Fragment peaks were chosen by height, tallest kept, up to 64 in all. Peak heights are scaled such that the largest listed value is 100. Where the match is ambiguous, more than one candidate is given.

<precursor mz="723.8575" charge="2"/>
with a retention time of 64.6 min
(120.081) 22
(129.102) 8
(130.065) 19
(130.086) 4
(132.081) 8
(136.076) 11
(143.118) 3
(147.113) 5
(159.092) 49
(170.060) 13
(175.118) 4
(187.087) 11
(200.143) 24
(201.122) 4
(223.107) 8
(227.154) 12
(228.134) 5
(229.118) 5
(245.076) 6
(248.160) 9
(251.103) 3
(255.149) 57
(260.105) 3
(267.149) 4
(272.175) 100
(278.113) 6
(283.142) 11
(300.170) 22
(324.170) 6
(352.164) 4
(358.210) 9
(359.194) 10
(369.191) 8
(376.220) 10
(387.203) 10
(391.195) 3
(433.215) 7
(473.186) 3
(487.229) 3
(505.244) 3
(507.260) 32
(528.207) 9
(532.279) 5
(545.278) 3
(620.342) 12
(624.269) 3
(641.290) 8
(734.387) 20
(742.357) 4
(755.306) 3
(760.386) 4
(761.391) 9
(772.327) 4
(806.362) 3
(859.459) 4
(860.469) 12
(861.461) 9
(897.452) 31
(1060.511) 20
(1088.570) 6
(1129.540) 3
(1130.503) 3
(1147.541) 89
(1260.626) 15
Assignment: WLSYYNIMQTK
ID confidence: 0.99
PTMs: none
Chemical formula: C68H99N15O18S
Monoisotopic mass: 1445.7013 Da
Matched intensity: 64%
Bond coverage: 10 of 10
Taxon: Sordaria macrospora
Ion assignments: y1-H2O at 129.10, y1-NH3 at 130.09, imm(Y) at 136.08, y1 at 147.11, imm(W) at 159.09, LS internal at 201.12, SY-CO internal at 223.11, NI internal at 228.13, y2 at 248.16, SY internal at 251.10, MQ internal at 260.11, a2 at 272.18, YN internal at 278.11, b2 at 300.17, y3-H2O at 358.21, y3-NH3 at 359.19, b3-H2O at 369.19, y3 at 376.22, b3 at 387.20, YNI internal at 391.20, NIMQ internal at 487.23, y4 at 507.26, SYYN internal at 528.21, y5 at 620.34, y6 at 734.39, y7 at 897.45, y8 at 1060.51, y9-H2O at 1129.54, y9 at 1147.54, y10 at 1260.63

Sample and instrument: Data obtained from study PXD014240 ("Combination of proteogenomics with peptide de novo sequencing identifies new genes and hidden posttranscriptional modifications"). organism=Sordaria macrospora. Protein cleavage by trypsin.